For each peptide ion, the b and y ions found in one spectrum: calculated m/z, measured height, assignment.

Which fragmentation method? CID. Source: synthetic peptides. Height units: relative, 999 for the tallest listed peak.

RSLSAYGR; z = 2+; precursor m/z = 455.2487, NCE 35
175.119 691 [y1]
222.632 33 [b4^2]
232.140 66 [y2]
244.140 167 [b2]
258.150 78 [b5^2]
277.140 125 [y5^2]
339.682 97 [b6^2]
357.224 252 [b3]
377.198 132 [y7^2]
395.204 146 [y3]
466.241 456 [y4]
515.294 413 [b5]
553.273 332 [y5]
666.357 433 [y6]
678.357 579 [b6]
735.378 979 [b7]
753.389 999 [y7]

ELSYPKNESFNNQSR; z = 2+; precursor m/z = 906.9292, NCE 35
330.166 67 [b3]
390.210 16 [y3]
481.235 8 [b8^2]
491.223 15 [y8^2]
493.229 70 [b4]
504.252 32 [y4]
548.244 20 [y9^2]
590.282 71 [b5]
598.285 25 [b10^2]
612.292 100 [y10^2]
618.295 168 [y5]
655.307 11 [b11^2]
660.818 999 [y11^2]
712.328 25 [b12^2]
718.377 117 [b6]
742.350 539 [y12^2]
765.364 192 [y6]
776.357 89 [b13^2]
785.866 280 [y13^2]
819.873 32 [b14^2]
832.420 203 [b7]
842.408 569 [y14^2]
852.396 491 [y7]
961.463 69 [b8]
981.438 344 [y8]
1095.481 417 [y9]
1195.563 16 [b10]
1223.576 110 [y10]
1320.629 983 [y11]
1483.692 18 [y12]
1570.724 49 [y13]

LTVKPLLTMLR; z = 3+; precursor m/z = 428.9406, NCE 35
144.605 1 [y2^2]
175.119 17 [y1]
210.125 29 [y3^2]
215.139 385 [b2]
260.649 295 [y4^2]
270.181 6 [b5^2]
288.203 235 [y2]
314.207 21 [b3]
317.191 90 [y5^2]
326.723 65 [b6^2]
373.733 2 [y6^2]
383.265 373 [b7^2]
419.243 347 [y3]
422.260 11 [y7^2]
433.789 25 [b8^2]
442.302 10 [b4]
486.307 125 [y8^2]
499.309 27 [b9^2]
520.291 812 [y4]
535.841 999 [y9^2]
539.355 7 [b5]
555.851 13 [b10^2]
586.365 494 [y10^2]
633.375 53 [y5]
652.439 282 [b6]
746.459 3 [y6]
765.523 219 [b7]
843.512 122 [y7]
866.571 40 [b8]
971.607 1 [y8]
997.611 2 [b9]

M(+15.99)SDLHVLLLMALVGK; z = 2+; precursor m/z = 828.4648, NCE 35
235.075 31 [b2]
303.203 154 [y3]
350.102 149 [b3]
366.228 41 [y7^2]
416.287 101 [y4]
422.770 41 [y8^2]
463.186 114 [b4]
463.244 114 [b8^2]
487.324 271 [y5]
519.786 78 [b9^2]
585.307 418 [b10^2]
597.376 279 [y11^2]
600.245 224 [b5]
618.364 419 [y6]
620.825 528 [b11^2]
653.918 193 [y12^2]
677.367 178 [b12^2]
699.313 805 [b6]
711.431 321 [y13^2]
726.901 269 [b13^2]
731.448 382 [y7]
755.412 367 [b14^2]
812.397 466 [b7]
844.532 313 [y8]
925.481 347 [b8]
957.617 999 [y9]
1038.565 332 [b9]
1056.685 520 [y10]
1169.606 388 [b10]
1193.744 608 [y11]
1240.643 336 [b11]
1306.828 135 [y12]
1353.727 220 [b12]
1421.855 35 [y13]
1452.795 486 [b13]
1508.887 177 [y14]
1509.817 190 [b14]

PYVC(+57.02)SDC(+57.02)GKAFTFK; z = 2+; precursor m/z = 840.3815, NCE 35
261.123 317 [b2]
294.181 126 [y2]
360.192 275 [b3]
395.229 259 [y3]
479.744 32 [y8^2]
520.222 159 [b4]
534.218 6 [b9^2]
537.258 43 [y9^2]
542.297 281 [y4]
569.736 23 [b10^2]
607.254 88 [b5]
613.334 456 [y5]
643.271 59 [b11^2]
660.789 122 [y11^2]
693.794 160 [b12^2]
710.323 999 [y12^2]
722.281 597 [b6]
741.429 118 [y6]
767.329 128 [b13^2]
791.855 323 [y13^2]
798.451 303 [y7]
882.312 121 [b7]
939.333 35 [b8]
958.482 689 [y8]
1067.428 318 [b9]
1073.508 361 [y9]
1138.466 165 [b10]
1160.541 696 [y10]
1285.534 320 [b11]
1320.571 822 [y11]
1386.582 247 [b12]
1419.640 344 [y12]
1533.650 107 [b13]
1582.703 18 [y13]

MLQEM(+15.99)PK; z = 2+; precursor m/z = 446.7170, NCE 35
147.113 27 [y1]
244.166 111 [y2]
245.132 302 [b2]
324.655 113 [y5^2]
373.190 118 [b3]
381.197 65 [y6^2]
391.201 118 [y3]
502.233 46 [b4]
520.244 267 [y4]
648.302 999 [y5]
649.268 297 [b5]
746.321 36 [b6]
761.386 165 [y6]

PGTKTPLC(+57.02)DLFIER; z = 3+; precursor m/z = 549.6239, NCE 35
155.081 2 [b2]
175.119 68 [y1]
209.126 1 [y3^2]
243.140 6 [b5^2]
256.129 26 [b3]
282.661 51 [y4^2]
291.666 10 [b6^2]
304.162 102 [y2]
339.203 178 [y5^2]
348.208 65 [b7^2]
384.224 35 [b4]
396.716 16 [y6^2]
417.246 484 [y3]
428.223 148 [b8^2]
476.731 437 [y7^2]
485.737 373 [b9^2]
533.273 518 [y8^2]
542.279 165 [b10^2]
564.314 999 [y4]
581.800 208 [y9^2]
615.813 95 [b11^2]
632.324 92 [y10^2]
672.355 16 [b12^2]
677.398 369 [y5]
695.409 112 [b7]
696.371 102 [y11^2]
736.876 39 [b13^2]
746.895 244 [y12^2]
775.406 870 [y13^2]
792.425 445 [y6]
855.439 51 [b8]
952.456 251 [y7]
970.466 63 [b9]
1065.540 15 [y8]
1083.550 33 [b10]
1162.593 63 [y9]
1230.619 8 [b11]
1263.640 21 [y10]
1343.703 2 [b12]

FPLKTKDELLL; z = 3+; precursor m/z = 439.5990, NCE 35
132.102 49 [y1]
245.128 42 [b2]
245.186 42 [y2]
294.181 2 [b5^2]
358.213 16 [b3]
358.229 16 [b6^2]
358.270 16 [y3]
365.721 6 [y6^2]
415.742 15 [b7^2]
416.245 15 [y7^2]
480.263 10 [b8^2]
480.292 10 [y8^2]
486.307 10 [b4]
487.313 3 [y4]
536.805 165 [b9^2]
536.834 165 [y9^2]
585.361 93 [y10^2]
587.355 3 [b5]
593.348 999 [b10^2]
602.340 13 [y5]
715.450 4 [b6]
730.435 2 [y6]
830.477 3 [b7]
831.482 2 [y7]
959.520 2 [b8]
959.577 2 [y8]
1072.604 1 [b9]
1072.661 1 [y9]

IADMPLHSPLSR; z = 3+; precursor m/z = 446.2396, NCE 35
175.119 3 [y1]
185.128 88 [b2]
188.121 1 [y3^2]
236.648 1 [y4^2]
262.151 3 [y2]
280.164 1 [y5^2]
300.155 26 [b3]
348.693 24 [y6^2]
375.235 5 [y3]
389.699 15 [b7^2]
405.235 5 [y7^2]
431.196 11 [b4]
433.215 16 [b8^2]
453.761 76 [y8^2]
472.288 19 [y4]
481.742 1 [b9^2]
519.282 69 [y9^2]
528.249 3 [b5]
538.284 3 [b10^2]
559.320 41 [y5]
576.795 999 [y10^2]
581.800 2 [b11^2]
612.314 246 [y11^2]
641.333 3 [b6]
696.379 9 [y6]
778.392 1 [b7]
809.463 1 [y7]
865.424 1 [b8]
906.516 3 [y8]
962.476 1 [b9]

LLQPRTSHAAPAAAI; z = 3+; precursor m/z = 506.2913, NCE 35
203.139 12 [y2]
227.175 1 [b2]
274.176 1 [y3]
345.213 1 [y4]
355.221 1 [b6^2]
355.234 1 [b3]
361.203 1 [y8^2]
404.719 1 [y9^2]
442.266 1 [y5]
467.267 1 [b8^2]
513.303 1 [y6]
538.304 2 [b10^2]
581.820 1 [y12^2]
584.340 1 [y7]
586.830 1 [b11^2]
608.388 1 [b5]
622.349 8 [b12^2]
645.849 4 [y13^2]
657.867 103 [b13^2]
693.386 999 [b14^2]
702.391 1 [y14^2]
709.436 1 [b6]
796.468 1 [b7]
808.431 1 [y9]
909.479 1 [y10]
933.526 1 [b8]
1004.564 1 [b9]
1075.601 2 [b10]

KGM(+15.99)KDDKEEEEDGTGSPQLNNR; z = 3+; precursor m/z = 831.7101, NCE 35
289.162 21 [y2]
333.159 6 [b3]
346.158 1 [b6^2]
371.204 86 [y6^2]
403.205 101 [y3]
410.205 10 [b7^2]
414.720 13 [y7^2]
461.254 37 [b4]
474.726 11 [b8^2]
516.289 123 [y4]
522.265 9 [y10^2]
539.248 53 [b9^2]
576.281 60 [b5]
603.769 90 [b10^2]
644.300 64 [y12^2]
644.347 64 [y5]
668.290 140 [b11^2]
691.308 102 [b6]
708.821 45 [y13^2]
725.804 594 [b12^2]
741.400 999 [y6]
754.315 130 [b13^2]
773.342 133 [y14^2]
804.838 730 [b14^2]
828.432 6 [y7]
837.864 3 [y15^2]
876.865 580 [b16^2]
885.454 549 [y8]
901.911 101 [y16^2]
925.391 24 [b17^2]
948.445 38 [b8]
959.425 168 [y17^2]
986.501 146 [y9]
989.421 99 [b18^2]
1016.938 47 [y18^2]
1043.523 450 [y10]
1045.963 122 [b19^2]
1077.488 32 [b9]
1080.986 35 [y19^2]
1102.984 74 [b20^2]
1154.503 12 [y20^2]
1158.550 139 [y11]
1183.014 124 [y21^2]
1206.531 20 [b10]
1287.592 52 [y12]
1335.573 16 [b11]
1416.635 21 [y13]
1450.600 33 [b12]
1507.622 9 [b13]
1545.678 6 [y14]
1608.669 2 [b14]
1665.691 4 [b15]
1674.720 2 [y15]
1752.723 8 [b16]

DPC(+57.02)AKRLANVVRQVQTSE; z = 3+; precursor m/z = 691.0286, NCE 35
213.087 7 [b2]
235.092 127 [y2]
286.628 1 [b5^2]
336.140 91 [y3]
364.679 6 [b6^2]
373.118 24 [b3]
421.221 12 [b7^2]
424.217 4 [y7^2]
444.155 36 [b4]
456.740 51 [b8^2]
464.199 65 [y4]
513.761 21 [b9^2]
523.285 8 [y9^2]
563.267 82 [y5]
563.295 82 [b10^2]
572.250 23 [b5]
615.826 30 [y11^2]
672.367 78 [y12^2]
691.326 1 [y6]
728.351 41 [b6]
750.418 61 [y13^2]
754.909 53 [b13^2]
804.444 362 [b14^2]
814.466 117 [y14^2]
841.435 69 [b7]
847.427 143 [y7]
849.984 208 [y15^2]
868.473 999 [b15^2]
912.472 44 [b8]
918.997 538 [b16^2]
929.999 165 [y16^2]
946.495 101 [y8]
962.513 254 [b17^2]
978.526 7 [y17^2]
1026.515 9 [b9]
1045.564 25 [y9]
1125.583 9 [b10]
1159.607 41 [y10]
1224.652 6 [b11]
1230.644 6 [y11]
1343.728 6 [y12]

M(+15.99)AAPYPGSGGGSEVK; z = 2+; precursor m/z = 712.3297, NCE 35
219.080 114 [b2]
246.181 3 [y2]
290.117 175 [b3]
375.224 2 [y3]
387.170 4 [b4]
437.717 8 [y10^2]
462.256 2 [y4]
519.249 8 [y11^2]
519.277 8 [y5]
550.233 149 [b5]
567.775 59 [y12^2]
576.299 4 [y6]
603.293 151 [y13^2]
633.320 18 [y7]
638.812 1 [y14^2]
647.286 3 [b6]
704.307 9 [b7]
720.352 5 [y8]
777.374 8 [y9]
791.339 10 [b8]
848.361 2 [b9]
874.427 350 [y10]
905.382 1 [b10]
962.404 1 [b11]
1037.490 20 [y11]
1049.436 3 [b12]
1134.543 999 [y12]
1178.478 14 [b13]
1205.580 54 [y13]
1276.617 3 [y14]
1277.547 20 [b14]

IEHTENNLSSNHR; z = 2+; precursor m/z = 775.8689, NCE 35
243.134 3 [b2]
312.178 52 [y2]
357.188 3 [y6^2]
380.193 82 [b3]
419.688 4 [b7^2]
426.221 43 [y3]
481.241 50 [b4]
513.253 107 [y4]
535.752 5 [y9^2]
586.276 59 [y10^2]
600.285 289 [y5]
610.283 110 [b5]
654.806 999 [y11^2]
713.369 130 [y6]
719.327 96 [y12^2]
724.326 122 [b6]
827.412 140 [y7]
838.369 72 [b7]
941.455 316 [y8]
951.453 159 [b8]
1038.485 58 [b9]
1070.497 253 [y9]
1125.517 12 [b10]
1171.545 282 [y10]
1239.560 36 [b11]
1308.604 33 [y11]
1376.619 84 [b12]